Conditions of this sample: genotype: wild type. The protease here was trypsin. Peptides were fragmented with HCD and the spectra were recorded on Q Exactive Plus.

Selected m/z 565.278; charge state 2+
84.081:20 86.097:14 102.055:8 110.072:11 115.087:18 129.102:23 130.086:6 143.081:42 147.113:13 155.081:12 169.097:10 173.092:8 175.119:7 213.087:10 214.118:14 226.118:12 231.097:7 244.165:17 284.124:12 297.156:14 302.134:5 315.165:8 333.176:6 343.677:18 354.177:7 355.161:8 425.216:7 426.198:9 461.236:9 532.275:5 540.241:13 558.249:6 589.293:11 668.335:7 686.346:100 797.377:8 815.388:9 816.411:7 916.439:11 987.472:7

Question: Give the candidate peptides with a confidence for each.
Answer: AAATEPGAGAADK [firm, 99%]

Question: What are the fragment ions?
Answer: 686.346 [y8], 143.081 [b2], 129.102 [y1-H2O], 84.081 [immonium K-NH3], 343.677 [y8^2], 115.087 [a2], 297.156 [b4-H2O], 214.118 [b3], 147.113 [y1], 155.081 [internal-PG], 226.118 [internal-PGA], 284.124 [internal-EPG], 589.293 [y7], 916.439 [y10], 213.087 [internal-TE-H2O], 461.236 [y5], 426.198 [b5-H2O], 815.388 [y9], 355.161 [internal-EPGA], 797.377 [b10], 102.055 [immonium E], 173.092 [internal-AT], 315.165 [b4], 354.177 [internal-PGAGA], 231.097 [internal-TE], 987.472 [y11], 668.335 [y8-H2O], 425.216 [internal-PGAGAA], 130.086 [y1-NH3], 333.176 [y3], 532.275 [y6], 302.134 [internal-ATE]

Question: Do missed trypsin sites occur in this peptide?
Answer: Count: 0.

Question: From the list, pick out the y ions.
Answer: y1, y3, y5, y6, y7, y8, y9, y10 and y11.

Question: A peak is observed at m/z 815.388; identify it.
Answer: m/z 815.388: y9, the last 9 residues (EPGAGAADK), charge 1+.